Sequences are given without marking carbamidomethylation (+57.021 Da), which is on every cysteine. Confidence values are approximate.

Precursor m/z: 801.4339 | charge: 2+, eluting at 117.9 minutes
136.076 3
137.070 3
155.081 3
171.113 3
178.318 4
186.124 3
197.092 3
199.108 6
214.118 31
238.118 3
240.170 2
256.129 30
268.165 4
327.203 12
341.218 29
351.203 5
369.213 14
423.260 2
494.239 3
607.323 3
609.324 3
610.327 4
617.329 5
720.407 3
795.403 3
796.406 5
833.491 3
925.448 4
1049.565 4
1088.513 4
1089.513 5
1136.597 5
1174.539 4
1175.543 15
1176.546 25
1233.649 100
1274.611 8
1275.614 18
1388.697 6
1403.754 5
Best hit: TPGIPSSELILSMTR
Confidence: secure
Alternative assignments: none
Modified residues: none
Mass error: +2.4 ppm
Matched intensity: 58%
Backbone bonds with an ion: 9 of 14
Stretches of unproven order: T1-P2, S7-E8, S12-R15
Fragment assignments: int(PG) 155.081, a2 171.113, b2 199.108, b3-H2O 238.118, b3 256.129, int(PGI) 268.165, a4 341.218, b4-H2O 351.203, b4 369.213, y4 494.239, y5 607.323, y11++ 617.329, y6 720.407, y7 833.491, y9 1049.565, y10 1136.597, y11 1233.649, y13 1403.754
Further peaks fit a co-eluting peptide: VNIVSYEWGEYIK/2 at m/z 800.41, with b2 214.118, b3 327.203, y3 423.260, y5 609.324, y6 795.403, y9 1174.539

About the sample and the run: The sample: organism: Homo sapiens; method: Orbitrap Fusion Lumos, trypsin digest, EThcD. Proteolysis was carried out with trypsin. Peptide fragmentation: HCD.